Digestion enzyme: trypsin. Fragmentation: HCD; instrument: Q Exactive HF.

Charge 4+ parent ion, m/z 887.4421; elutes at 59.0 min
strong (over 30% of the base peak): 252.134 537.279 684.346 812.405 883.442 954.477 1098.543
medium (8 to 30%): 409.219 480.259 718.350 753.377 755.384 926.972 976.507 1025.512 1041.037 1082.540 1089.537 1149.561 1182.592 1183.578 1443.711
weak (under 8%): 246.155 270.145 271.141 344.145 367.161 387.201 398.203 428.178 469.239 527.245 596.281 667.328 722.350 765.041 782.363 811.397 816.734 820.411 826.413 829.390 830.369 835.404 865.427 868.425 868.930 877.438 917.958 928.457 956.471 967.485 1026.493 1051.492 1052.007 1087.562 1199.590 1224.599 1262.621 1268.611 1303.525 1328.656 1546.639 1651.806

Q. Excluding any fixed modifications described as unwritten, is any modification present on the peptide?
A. No, none to report.

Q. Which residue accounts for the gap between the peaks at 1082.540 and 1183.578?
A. Gap: 101.038 | Match: threonine (T) | Residue mass: 101.048

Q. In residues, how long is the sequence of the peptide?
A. Its length is 35 residues.

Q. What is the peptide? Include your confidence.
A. ESQTVFHVRDPFPVGGVVEDPATGAAAGAFGAYAR
Reliability: 99%

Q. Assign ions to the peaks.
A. y2 (246.155); y3 (409.219); y4 (480.259); y5 (537.279); y6 (684.346); y7 (755.384); y8 (812.405); y9 (883.442); y10 (954.477); y11 (1025.512); y12 (1082.540); y13 (1183.578); b7 (829.390); b8 (928.457); b10 (1199.590); b12 (1443.711); b12^2 (722.350); b14^2 (820.411); b16^2 (877.438); b17^2 (926.972); b18^2 (976.507); b19^2 (1041.037); b20^2 (1098.543); b21^3 (765.041); b22^2 (1182.592); y6-17 (667.328); y10-17^2 (469.239); b4-18 (428.178); b5-18 (527.245); b14-18^2 (811.397); b16-18^2 (868.425); b16-17^2 (868.930); b17-18^2 (917.958); b18-18^2 (967.485); b20-18^2 (1089.537); b23-17^2 (1224.599); internal-PAT-18 (252.134); internal-PAT (270.145); internal-GAAA (271.141); internal-VED (344.145); internal-PATGA (398.203)

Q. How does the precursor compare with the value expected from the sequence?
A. The theoretical m/z is 887.4405, which gives an error of +1.8 ppm.

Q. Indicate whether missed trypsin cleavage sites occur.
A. 1 missed, following R9.

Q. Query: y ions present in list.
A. y2, y3, y4, y5, y6, y7, y8, y9, y10, y11, y12 and y13.